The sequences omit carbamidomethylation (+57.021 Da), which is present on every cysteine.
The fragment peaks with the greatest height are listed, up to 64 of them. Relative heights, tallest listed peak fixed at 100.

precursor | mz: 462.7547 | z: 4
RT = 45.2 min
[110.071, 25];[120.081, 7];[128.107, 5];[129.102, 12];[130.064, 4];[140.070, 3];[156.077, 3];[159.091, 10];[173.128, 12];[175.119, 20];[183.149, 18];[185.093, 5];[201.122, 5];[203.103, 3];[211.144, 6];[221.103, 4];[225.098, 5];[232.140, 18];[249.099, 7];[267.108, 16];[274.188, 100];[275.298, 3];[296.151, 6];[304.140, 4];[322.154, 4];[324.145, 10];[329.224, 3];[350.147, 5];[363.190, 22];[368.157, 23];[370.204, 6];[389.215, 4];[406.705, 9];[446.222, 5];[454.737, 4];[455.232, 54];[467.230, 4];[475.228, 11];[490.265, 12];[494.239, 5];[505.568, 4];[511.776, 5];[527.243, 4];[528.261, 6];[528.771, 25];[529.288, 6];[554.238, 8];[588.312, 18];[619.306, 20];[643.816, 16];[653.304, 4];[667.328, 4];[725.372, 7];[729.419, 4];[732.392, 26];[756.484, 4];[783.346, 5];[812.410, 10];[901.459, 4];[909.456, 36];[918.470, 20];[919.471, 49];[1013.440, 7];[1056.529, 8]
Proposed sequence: LKEASLSPLPSHLQDGR
Reliability: 99%
Other candidates: n/a
Intensity explained: 34%
Backbone bonds with an ion: 10 of 16
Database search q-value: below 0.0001
Protein: HEAT repeat-containing protein 1 (TGME49_311030, A0A125YY44)
Residues: 221-237
Taxon: Toxoplasma gondii
Precursor neutral mass: 1846.990 Da
Stretches of unproven order: L1-E3, A4-S7, Q14-D15
Ion assignments: imm(H) at 110.071, y1+ at 175.119, y2+ at 232.140, int(PSH-H2O) at 304.140, int(PSH) at 322.154, y6++ at 363.190, y14++++ at 370.204, y7++ at 406.705, y8-H2O++ at 446.222, y8++ at 455.232, y4+ at 475.228, int(HLQD) at 494.239, y9++ at 511.776, y5+ at 588.312, y6+ at 725.372, b7+ at 729.419, y7+ at 812.410, y8+ at 909.456
Further peaks fit a co-eluting peptide: VTEHWLETDVR/3 at m/z 462.23, with b2+ at 201.122, y2+ at 274.188, y3+ at 389.215, y4+ at 490.265, y5+ at 619.306, b5+ at 653.304, y6+ at 732.392, y7+ at 918.470

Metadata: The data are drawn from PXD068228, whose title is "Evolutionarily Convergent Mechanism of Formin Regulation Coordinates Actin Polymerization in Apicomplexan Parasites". Organism(s): Toxoplasma gondii ME49. Sample details: strain: ME49; extract: in-gel tryptic digest. The proteins underwent trypsin digestion. Acquired on Orbitrap Eclipse.